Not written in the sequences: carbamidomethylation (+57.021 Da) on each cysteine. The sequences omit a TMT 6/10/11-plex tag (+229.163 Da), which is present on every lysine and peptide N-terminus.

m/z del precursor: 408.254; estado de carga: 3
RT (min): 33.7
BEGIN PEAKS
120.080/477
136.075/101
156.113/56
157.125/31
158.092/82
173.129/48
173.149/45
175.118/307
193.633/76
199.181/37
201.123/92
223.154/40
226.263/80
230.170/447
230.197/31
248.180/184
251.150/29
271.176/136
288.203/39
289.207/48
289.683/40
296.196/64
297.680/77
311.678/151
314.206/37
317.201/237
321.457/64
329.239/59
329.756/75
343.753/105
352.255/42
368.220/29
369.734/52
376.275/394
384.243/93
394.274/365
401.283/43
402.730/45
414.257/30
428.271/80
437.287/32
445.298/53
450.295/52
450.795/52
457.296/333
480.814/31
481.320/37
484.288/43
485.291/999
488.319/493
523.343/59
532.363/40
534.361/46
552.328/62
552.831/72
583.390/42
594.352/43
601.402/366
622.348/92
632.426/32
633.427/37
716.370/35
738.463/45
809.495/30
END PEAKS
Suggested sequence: SPAHLSLIR
Probability correct: 99%
Mods: only the fixed ones; Chemical formula: C52[13C]4H96N15[15N]O14; Matched intensity: 58%; Cleavages seen: 8 of 8; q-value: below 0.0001; From protein: Signal recognition particle subunit SRP72 (SRP72, O76094); Position in protein: 443-451; Observed mass: 1221.740 Da
Ions assigned: [(485.291, "b3+"), (488.319, "y4+"), (230.170, "cleaved tag"), (601.402, "y5+"), (457.296, "a3+"), (175.118, "y1+"), (317.201, "b1+"), (311.678, "b4++"), (271.176, "y2-NH3+"), (201.123, "LS internal"), (622.348, "b4+"), (158.092, "y1-NH3+"), (296.196, "LSL-H2O internal"), (369.734, "y6++"), (173.129, "LS-CO internal"), (289.207, "a1+"), (402.730, "b6-H2O++"), (738.463, "y6+"), (594.352, "a4+"), (401.283, "y3+"), (583.390, "y5-H2O+"), (223.154, "HL-CO internal"), (288.203, "y2+"), (314.206, "LSL internal"), (809.495, "y7+"), (414.257, "b2+"), (368.220, "b5++"), (251.150, "HL internal")]

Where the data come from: The sample under study is from Homo sapiens. The digestion used trypsin. Data were collected with HCD fragmentation on Orbitrap Fusion.